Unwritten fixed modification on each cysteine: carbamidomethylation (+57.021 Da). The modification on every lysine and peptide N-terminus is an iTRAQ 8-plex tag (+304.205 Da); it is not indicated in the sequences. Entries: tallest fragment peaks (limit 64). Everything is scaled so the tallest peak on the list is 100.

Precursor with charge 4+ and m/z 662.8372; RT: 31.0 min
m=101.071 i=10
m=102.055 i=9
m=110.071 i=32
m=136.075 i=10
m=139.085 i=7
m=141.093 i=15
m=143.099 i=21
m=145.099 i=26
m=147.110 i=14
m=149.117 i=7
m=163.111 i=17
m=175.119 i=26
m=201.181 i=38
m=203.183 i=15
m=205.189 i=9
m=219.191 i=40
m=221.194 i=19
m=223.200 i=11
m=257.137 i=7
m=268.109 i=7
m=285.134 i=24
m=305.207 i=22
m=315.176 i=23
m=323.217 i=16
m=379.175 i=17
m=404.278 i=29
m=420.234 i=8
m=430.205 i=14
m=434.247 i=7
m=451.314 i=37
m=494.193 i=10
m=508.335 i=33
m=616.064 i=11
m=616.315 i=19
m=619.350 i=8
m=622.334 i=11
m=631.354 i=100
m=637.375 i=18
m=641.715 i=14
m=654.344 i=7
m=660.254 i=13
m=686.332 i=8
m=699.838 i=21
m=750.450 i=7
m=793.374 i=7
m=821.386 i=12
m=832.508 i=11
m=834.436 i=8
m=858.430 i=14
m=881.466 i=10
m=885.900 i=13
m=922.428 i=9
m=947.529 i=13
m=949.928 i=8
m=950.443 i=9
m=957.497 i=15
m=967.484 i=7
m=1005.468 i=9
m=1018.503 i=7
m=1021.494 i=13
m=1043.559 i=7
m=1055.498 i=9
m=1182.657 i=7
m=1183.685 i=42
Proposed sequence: GQEYVHHNEWGEQLEGK (prob. 0.99)
Molecular formula: C103[13C]14H174N32[15N]2O36
Calculated mass: 2647.3240 Da
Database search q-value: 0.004
Protein match: Acylamino-acid-releasing enzyme (C7M84_013419, A0A423SW39)
Protein positions: 193-209
Organism: Penaeus vannamei
Identified fragments:
m=101.071 i=10 "immonium Q"
m=102.055 i=9 "immonium E"
m=110.071 i=32 "immonium H"
m=136.075 i=10 "immonium Y"
m=139.085 i=7 "none"
m=141.093 i=15 "none"
m=143.099 i=21 "none"
m=145.099 i=26 "none"
m=147.110 i=14 "none"
m=149.117 i=7 "none"
m=163.111 i=17 "none"
m=175.119 i=26 "none"
m=201.181 i=38 "none"
m=203.183 i=15 "none"
m=205.189 i=9 "none"
m=219.191 i=40 "none"
m=221.194 i=19 "none"
m=223.200 i=11 "none"
m=257.137 i=7 "none"
m=268.109 i=7 "none"
m=285.134 i=24 "none"
m=305.207 i=22 "intact tag"
m=315.176 i=23 "none"
m=323.217 i=16 "none"
m=379.175 i=17 "none"
m=404.278 i=29 "none"
m=420.234 i=8 "none"
m=430.205 i=14 "none"
m=434.247 i=7 "none"
m=451.314 i=37 "y1"
m=494.193 i=10 "none"
m=508.335 i=33 "y2"
m=616.064 i=11 "none"
m=616.315 i=19 "none"
m=619.350 i=8 "none"
m=622.334 i=11 "none"
m=631.354 i=100 "none"
m=637.375 i=18 "y3"
m=641.715 i=14 "none"
m=654.344 i=7 "none"
m=660.254 i=13 "none"
m=686.332 i=8 "none"
m=699.838 i=21 "b9++"
m=750.450 i=7 "y4"
m=793.374 i=7 "none"
m=821.386 i=12 "b11++"
m=832.508 i=11 "none"
m=834.436 i=8 "none"
m=858.430 i=14 "none"
m=881.466 i=10 "b5"
m=885.900 i=13 "b12++"
m=922.428 i=9 "none"
m=947.529 i=13 "none"
m=949.928 i=8 "b13++"
m=950.443 i=9 "none"
m=957.497 i=15 "none"
m=967.484 i=7 "none"
m=1005.468 i=9 "none"
m=1018.503 i=7 "b6"
m=1021.494 i=13 "none"
m=1043.559 i=7 "none"
m=1055.498 i=9 "none"
m=1182.657 i=7 "none"
m=1183.685 i=42 "none"

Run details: The sample analysed here came from Penaeus vannamei. Experimental condition: material: hepatopancreas; treatment: white spot syndrome virus infection; time: 12 h post infection. Digest: trypsin. Source instrument: Q Exactive HF.